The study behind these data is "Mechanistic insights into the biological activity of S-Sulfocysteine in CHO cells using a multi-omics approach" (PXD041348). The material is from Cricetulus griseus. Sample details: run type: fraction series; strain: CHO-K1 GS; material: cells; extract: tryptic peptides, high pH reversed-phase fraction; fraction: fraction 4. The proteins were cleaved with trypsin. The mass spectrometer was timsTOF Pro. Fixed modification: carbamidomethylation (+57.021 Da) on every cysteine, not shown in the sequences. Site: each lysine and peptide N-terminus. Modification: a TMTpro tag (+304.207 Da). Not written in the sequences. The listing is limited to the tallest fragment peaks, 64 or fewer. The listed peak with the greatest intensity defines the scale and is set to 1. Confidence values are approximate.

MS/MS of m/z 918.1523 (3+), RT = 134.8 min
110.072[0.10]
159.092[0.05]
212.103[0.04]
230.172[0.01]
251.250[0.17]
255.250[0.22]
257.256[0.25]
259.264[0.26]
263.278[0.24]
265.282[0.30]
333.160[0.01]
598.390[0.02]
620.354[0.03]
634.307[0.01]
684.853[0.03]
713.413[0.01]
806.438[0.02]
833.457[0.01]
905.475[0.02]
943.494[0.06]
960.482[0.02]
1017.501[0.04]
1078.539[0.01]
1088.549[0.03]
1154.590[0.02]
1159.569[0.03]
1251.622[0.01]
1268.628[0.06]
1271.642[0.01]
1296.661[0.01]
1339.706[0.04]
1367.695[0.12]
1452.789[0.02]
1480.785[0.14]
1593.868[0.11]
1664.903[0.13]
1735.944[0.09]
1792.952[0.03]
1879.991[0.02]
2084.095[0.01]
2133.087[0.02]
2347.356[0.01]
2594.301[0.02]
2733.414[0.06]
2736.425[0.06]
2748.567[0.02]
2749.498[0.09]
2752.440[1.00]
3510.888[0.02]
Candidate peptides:
  SLDWHPNNVLLAAGSCDFK, confident, 99%
Modified residues: only the fixed ones
Calculated monoisotopic mass: 2751.4300 Da
Intensity explained: 55%
Precursor neutral mass: 2751.435 Da
Specificity: one end was not made by the enzyme
Order not fixed by the main ion series: S1-D3, P6-N7, F18-K19
Peak assignments:
598.390  y2
713.413  y3
960.482  y5
1017.501  y6
1088.549  y7
1159.569  y8
905.475  y14++
2133.087  y16
620.354  b3
806.438  b4
943.494  b5
1154.590  b7
1268.628  b8
1367.695  b9
1480.785  b10
1593.868  b11
1664.903  b12
1735.944  b13
1792.952  b14
1879.991  b15
684.853  y10-NH3++
1251.622  b8-NH3
1339.706  a9
1452.789  a10
2752.440  precursor
110.072  imm H
159.092  imm W